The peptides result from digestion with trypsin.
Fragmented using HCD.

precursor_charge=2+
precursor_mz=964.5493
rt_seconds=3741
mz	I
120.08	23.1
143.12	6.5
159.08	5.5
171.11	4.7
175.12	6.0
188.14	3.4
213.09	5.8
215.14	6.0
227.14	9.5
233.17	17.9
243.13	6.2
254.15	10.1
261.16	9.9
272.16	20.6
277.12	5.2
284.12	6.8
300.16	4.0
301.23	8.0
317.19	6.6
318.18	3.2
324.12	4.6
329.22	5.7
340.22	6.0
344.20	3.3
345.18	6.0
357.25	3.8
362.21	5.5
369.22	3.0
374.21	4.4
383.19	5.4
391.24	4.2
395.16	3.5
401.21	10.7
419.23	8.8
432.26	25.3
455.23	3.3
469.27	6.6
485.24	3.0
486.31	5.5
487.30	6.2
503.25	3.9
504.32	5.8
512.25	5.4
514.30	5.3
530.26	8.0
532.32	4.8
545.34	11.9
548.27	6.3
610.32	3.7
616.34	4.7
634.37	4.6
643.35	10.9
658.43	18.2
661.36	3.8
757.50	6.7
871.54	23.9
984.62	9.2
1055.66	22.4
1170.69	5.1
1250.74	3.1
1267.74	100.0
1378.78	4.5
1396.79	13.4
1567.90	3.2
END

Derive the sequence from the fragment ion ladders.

Precursor at m/z 964.5493 and 2+, hence neutral mass 1927.084 Da.

Beginning at water plus a proton (19.018), read the y ions from the C-terminus:
y1 175.12: +156.10 = R
y? 432.26: +257.14 = perhaps E + K, or R + T (order unknown)
y? 545.34: +113.08 = L/I
y? 658.43: +113.09 = L/I
y? 757.50: +99.07 = V
y? 871.54: +114.04 = N
y? 984.62: +113.08 = L/I
y? 1055.66: +71.04 = A
y? 1170.69: +115.03 = D
y? 1267.74: +97.05 = P
y? 1396.79: +129.05 = E
Subtract the last y ion from the whole peptide (MH+): 531.30 = a gap, not read here

The b ladder begins at 1.007 (a proton) and is read from the N-terminus:
b2 261.16: +260.15 = perhaps F + L/I (order unknown)
b3 362.21: +101.05 = T
b4 419.23: +57.02 = G
b5 532.32: +113.09 = L/I
b6 661.36: +129.04 = E

Sequence with mass gaps: [260.15 Da]TGLEPDALNVLL[257.14 Da]R. I and L are not distinguished.

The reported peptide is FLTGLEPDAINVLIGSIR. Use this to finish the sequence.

260.15 Da is FL, whose residues add up to 260.152.
257.14 Da is GSI, whose residues add up to 257.138.
Peptide mass: 1927.078 Da (calculated).

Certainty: very high
Peak labels: [(120.08, "imm F"), (143.12, "int. GL-28"), (159.08, "int. TG"), (171.11, "int. GL"), (175.12, "y1"), (213.09, "int. PD"), (215.14, "int. LT"), (233.17, "a2"), (243.13, "int. LE"), (254.15, "int. LTG-18"), (261.16, "b2"), (272.16, "int. LTG"), (284.12, "int. PDA"), (300.16, "int. GLE"), (344.20, "b3-18"), (362.21, "b3"), (391.24, "a4"), (419.23, "b4"), (432.26, "y4"), (504.32, "a5"), (514.30, "b5-18"), (532.32, "b5"), (545.34, "y5"), (610.32, "int. PDAINV"), (634.37, "y12(2+)"), (643.35, "b6-18"), (658.43, "y6"), (661.36, "b6"), (757.50, "y7"), (871.54, "y8"), (984.62, "y9"), (1055.66, "y10"), (1170.69, "y11"), (1267.74, "y12"), (1378.78, "y13-18"), (1396.79, "y13")]